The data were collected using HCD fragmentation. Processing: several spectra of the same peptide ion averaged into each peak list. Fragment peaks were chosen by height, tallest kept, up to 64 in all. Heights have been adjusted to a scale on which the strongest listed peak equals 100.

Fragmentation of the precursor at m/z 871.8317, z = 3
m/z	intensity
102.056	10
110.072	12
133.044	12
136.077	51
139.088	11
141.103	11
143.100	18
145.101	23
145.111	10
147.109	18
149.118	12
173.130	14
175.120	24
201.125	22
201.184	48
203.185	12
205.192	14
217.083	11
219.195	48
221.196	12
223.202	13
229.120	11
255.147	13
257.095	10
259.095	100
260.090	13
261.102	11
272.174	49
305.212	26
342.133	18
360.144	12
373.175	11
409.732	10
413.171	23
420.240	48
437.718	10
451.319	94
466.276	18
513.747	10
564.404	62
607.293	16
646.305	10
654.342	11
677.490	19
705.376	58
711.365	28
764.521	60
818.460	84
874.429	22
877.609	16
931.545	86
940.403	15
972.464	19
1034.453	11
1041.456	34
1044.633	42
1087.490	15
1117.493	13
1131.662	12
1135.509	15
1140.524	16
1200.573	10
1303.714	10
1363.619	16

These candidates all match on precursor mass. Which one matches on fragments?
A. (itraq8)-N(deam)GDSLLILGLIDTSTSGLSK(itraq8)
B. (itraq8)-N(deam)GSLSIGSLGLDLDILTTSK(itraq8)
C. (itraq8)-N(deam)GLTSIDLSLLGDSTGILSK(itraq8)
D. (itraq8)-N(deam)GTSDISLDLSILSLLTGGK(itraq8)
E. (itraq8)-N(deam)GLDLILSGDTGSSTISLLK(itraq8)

Choose E, (itraq8)-N(deam)GLDLILSGDTGSSTISLLK(itraq8). b and y ions matched in the spectrum: 3 for A, 2 for B, 3 for C, 2 for D and 12 for E.

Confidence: 99%
Interpreted peaks:
451.319	y1
564.404	y2
677.490	y3
764.521	y4
877.609	y5
420.240	b1
705.376	b4
818.460	b5
931.545	b6
1044.633	b7
1131.662	b8
1303.714	b10
260.090	int(SGD)
373.175	int(LSGD)
305.212	cleaved tag